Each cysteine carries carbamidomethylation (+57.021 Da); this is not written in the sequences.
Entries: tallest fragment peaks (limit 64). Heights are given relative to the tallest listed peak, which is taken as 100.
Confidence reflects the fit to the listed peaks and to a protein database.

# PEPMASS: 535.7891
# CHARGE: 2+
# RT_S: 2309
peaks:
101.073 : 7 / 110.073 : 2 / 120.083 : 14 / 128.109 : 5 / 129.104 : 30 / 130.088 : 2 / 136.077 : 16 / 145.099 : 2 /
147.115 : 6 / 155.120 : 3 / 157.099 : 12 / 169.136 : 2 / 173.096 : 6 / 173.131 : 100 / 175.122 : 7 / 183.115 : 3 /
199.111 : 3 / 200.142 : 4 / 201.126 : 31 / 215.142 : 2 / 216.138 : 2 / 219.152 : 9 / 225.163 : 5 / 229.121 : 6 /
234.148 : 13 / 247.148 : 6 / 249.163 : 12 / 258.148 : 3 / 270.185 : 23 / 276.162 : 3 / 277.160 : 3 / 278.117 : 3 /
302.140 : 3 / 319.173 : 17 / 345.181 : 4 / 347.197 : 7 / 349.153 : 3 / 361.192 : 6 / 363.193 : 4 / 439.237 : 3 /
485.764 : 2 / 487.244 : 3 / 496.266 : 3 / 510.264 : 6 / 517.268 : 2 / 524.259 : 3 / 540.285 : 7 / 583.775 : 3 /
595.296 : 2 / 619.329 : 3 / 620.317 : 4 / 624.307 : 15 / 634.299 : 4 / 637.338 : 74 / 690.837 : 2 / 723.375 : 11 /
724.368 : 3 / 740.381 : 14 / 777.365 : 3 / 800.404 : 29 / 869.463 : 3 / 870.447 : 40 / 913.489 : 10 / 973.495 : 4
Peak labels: 147.115 is y1; 276.162 is y2; 347.197 is y3; 510.264 is y4; 624.307 is y5; 723.375 is y6; 870.447 is y7; 201.126 is b2; 724.368 is b6; 129.104 is y1-H2O; 130.088 is y1-NH3; 258.148 is y2-H2O; 183.115 is b2-H2O; 173.131 is a2; 349.153 is int. NYA; 361.192 is int. FVN; 524.259 is int. FVNY; 120.083 is imm F; 136.077 is imm Y
Match: TVFVNYAEK
Posterior probability: 99%
Calculated monoisotopic mass: 1069.5444 Da; Bond coverage: 7 of 8; Protein's organism: Carnobacterium divergens; Order taken from the database: T1-V2

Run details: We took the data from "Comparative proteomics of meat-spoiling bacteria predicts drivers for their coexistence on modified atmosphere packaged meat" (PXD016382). Sample conditions: material: bacterial cells; medium: meat simulation medium; time: exponential growth phase. The digestion used trypsin. Mass spectrometer: Q Exactive HF-X. Fragmentation method: HCD.